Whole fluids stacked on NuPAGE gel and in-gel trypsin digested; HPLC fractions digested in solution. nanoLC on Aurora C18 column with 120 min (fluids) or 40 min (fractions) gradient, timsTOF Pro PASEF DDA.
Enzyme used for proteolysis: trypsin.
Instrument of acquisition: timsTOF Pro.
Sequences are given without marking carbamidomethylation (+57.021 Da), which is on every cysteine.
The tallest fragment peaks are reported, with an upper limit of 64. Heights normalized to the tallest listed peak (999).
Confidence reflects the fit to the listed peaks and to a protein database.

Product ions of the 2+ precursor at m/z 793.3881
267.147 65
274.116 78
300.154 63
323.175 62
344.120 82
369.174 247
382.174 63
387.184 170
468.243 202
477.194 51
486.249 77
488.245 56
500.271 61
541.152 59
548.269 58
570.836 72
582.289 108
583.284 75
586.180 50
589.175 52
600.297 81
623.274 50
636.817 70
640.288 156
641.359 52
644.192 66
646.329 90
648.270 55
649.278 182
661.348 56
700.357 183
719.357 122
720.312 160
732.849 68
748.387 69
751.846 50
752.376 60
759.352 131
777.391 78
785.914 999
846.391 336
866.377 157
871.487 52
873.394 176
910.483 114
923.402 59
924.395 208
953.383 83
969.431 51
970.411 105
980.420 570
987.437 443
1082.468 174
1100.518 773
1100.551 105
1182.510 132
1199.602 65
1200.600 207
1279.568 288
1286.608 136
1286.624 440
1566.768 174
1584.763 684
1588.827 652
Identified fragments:
759.352  y6+
873.394  y7+ +N
987.437  y8+ +N
1100.518  y9+ +L
1199.602  y10+ +V
600.297  y10++
1286.624  y11+ +S
700.357  y12++ +I
300.154  b3+ +DAI
387.184  b4+ +S
486.249  b5+ +V
969.431  y8-H2O+
970.411  y8-NH3+
369.174  b4-H2O+
468.243  b5-H2O+
344.120  int. NND
Candidate: DAISVLNNDGQHFR
Reliability: high
Close rivals: none in contention
Mods: none | Elemental formula: C67H104N22O23 | Calculated monoisotopic mass: 1584.7645 Da | Intensity explained: 31% | Backbone bonds with an ion: 7 of 13 | Measured neutral mass: 1584.762 Da | Residues the ladder does not order: D1-A2, D9-R14